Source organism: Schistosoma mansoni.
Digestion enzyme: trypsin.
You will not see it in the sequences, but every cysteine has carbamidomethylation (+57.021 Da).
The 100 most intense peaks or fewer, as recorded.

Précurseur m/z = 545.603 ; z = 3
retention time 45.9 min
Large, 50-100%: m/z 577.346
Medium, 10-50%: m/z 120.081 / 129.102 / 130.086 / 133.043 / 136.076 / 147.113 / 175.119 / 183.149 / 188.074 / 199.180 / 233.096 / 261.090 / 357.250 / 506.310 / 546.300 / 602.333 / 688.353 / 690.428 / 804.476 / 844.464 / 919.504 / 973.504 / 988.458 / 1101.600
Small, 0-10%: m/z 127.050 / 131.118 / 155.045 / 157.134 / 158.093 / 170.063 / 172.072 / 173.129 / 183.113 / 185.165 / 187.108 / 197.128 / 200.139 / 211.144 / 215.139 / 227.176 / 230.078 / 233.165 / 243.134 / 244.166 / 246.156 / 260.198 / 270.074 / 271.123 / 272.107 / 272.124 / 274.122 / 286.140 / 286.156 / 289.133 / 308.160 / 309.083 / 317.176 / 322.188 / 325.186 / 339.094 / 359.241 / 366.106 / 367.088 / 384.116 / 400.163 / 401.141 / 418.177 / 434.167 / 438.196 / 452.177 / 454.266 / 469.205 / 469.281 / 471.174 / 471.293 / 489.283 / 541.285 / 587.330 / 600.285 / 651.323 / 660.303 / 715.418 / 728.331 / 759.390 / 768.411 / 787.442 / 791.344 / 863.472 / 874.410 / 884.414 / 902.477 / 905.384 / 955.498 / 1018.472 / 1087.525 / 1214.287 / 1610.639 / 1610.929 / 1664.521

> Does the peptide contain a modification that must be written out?
No, there is none to report.

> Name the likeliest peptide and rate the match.
1. MEICKEELMNPIK (99%)

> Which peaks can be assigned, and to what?
129.10 → y1-H2O
130.09 → y1-NH3
133.04 → immonium C(cam)
147.11 → y1
233.10 → a2
260.20 → y2
261.09 → b2
325.19 → int. NPI
357.25 → y3
400.16 → int. CKE-H2O
418.18 → int. CKE
454.27 → y4-NH3
471.29 → y4
602.33 → y5
715.42 → y6
791.34 → b6
844.46 → y7
955.50 → y8-H2O
973.50 → y8
1101.60 → y9
Another precursor seems to contribute: LGDVYVNDAFGTAHR (3+, m/z 545.60): y1 175.12, b3 286.14, y5 541.29, y6 688.35, y7 759.39, y9 988.46, y10 1087.53